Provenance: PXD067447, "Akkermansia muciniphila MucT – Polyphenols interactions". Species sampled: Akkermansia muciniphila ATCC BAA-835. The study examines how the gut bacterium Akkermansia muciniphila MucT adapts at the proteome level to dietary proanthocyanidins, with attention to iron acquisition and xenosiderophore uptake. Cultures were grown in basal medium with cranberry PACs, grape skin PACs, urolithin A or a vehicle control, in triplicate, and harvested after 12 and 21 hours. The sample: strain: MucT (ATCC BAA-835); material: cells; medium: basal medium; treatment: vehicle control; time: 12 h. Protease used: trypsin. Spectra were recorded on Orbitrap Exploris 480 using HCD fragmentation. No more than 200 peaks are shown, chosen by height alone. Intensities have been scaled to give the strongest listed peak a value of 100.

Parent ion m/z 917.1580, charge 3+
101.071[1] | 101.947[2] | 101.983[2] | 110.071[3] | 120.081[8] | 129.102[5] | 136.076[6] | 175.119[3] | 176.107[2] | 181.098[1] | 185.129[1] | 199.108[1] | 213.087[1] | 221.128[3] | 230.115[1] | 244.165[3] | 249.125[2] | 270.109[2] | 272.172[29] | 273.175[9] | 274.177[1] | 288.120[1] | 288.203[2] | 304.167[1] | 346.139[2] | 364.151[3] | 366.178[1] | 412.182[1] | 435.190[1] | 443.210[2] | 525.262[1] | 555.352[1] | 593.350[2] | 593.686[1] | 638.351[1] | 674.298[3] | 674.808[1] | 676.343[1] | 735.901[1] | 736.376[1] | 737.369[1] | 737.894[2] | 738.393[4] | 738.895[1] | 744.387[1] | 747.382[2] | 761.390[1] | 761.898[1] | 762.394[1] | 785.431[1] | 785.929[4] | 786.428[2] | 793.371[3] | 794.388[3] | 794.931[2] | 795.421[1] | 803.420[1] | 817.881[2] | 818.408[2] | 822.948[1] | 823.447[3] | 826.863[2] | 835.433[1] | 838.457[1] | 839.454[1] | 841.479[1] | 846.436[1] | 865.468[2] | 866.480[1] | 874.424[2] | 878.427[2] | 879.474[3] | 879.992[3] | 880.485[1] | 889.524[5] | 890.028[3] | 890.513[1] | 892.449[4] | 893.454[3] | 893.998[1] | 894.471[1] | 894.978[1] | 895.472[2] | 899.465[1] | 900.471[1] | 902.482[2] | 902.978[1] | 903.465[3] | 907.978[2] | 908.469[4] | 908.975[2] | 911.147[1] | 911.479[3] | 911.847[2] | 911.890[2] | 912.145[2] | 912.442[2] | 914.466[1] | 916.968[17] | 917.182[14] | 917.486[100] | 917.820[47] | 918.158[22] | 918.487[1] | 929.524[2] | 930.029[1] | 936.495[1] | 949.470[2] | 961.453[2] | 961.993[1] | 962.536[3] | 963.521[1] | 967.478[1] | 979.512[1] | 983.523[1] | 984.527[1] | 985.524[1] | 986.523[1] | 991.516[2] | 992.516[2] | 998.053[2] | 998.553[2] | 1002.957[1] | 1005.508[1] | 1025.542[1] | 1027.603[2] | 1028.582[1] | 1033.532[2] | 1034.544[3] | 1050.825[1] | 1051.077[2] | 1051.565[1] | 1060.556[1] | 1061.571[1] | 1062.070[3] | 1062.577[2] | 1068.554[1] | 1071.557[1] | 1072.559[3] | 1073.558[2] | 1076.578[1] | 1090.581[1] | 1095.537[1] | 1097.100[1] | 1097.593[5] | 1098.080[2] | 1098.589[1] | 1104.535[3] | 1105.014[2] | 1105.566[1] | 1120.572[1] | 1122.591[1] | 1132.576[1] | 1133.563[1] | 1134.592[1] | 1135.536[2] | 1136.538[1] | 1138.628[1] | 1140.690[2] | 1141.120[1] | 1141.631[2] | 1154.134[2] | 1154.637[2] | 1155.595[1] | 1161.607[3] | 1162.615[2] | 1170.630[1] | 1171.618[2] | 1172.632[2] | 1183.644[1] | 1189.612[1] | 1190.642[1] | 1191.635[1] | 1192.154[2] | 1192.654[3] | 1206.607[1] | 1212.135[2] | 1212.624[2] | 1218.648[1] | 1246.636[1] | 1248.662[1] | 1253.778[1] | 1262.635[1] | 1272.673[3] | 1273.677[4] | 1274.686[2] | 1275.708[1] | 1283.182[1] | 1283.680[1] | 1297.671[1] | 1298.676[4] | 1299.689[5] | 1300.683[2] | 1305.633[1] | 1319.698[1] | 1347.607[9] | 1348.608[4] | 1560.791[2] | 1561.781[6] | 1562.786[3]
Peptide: IAEEIAQAHRAGVQ[Deamidated]IGLVVGGGNFWR
Certainty: good
Chemical formula: C123H193N37O35; Precursor mass error: +2.2 ppm; Explained intensity: 16%; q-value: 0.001; Protein match: Uridylate kinase (pyrH, B2UKM0); Position in protein: 38-63; Neutral mass: 2748.452 Da; Residues the ladder does not order: R10-A11, G12-Q14, G20-W25
Annotation: 101.071 (Imm-Q), 110.071 (Imm-H), 120.081 (Imm-F), 175.119 (y1+), 185.129 (b2+), 443.210 (b4+), 738.393 (b14++), 738.895 (b14++ isotope), 785.929 (b15-H2O++), 786.428 (b15-H2O++ isotope), 793.371 (y7+), 794.931 (b15++), 823.447 (b16++), 879.474 (y25+++), 879.992 (b17++), 892.449 (y8+), 893.454 (y8+ isotope), 893.998 (y17++), 911.147 (precursor-H2O+++), 911.479 (precursor-H2O+++ isotope), 929.524 (b18++), 930.029 (b18++ isotope), 962.536 (y18++), 991.516 (y9+), 992.516 (y9+ isotope), 998.053 (y19++), 998.553 (y19++ isotope), 1062.070 (y20++), 1062.577 (y20++ isotope), 1097.593 (y21++), 1154.134 (y22++), 1154.637 (y22++ isotope), 1161.607 (y11+), 1162.615 (y11+ isotope), 1172.632 (b11-H2O+), 1190.642 (b11+), 1191.635 (b11+ isotope), 1218.648 (y23++), 1283.182 (y24++), 1283.680 (y24++ isotope)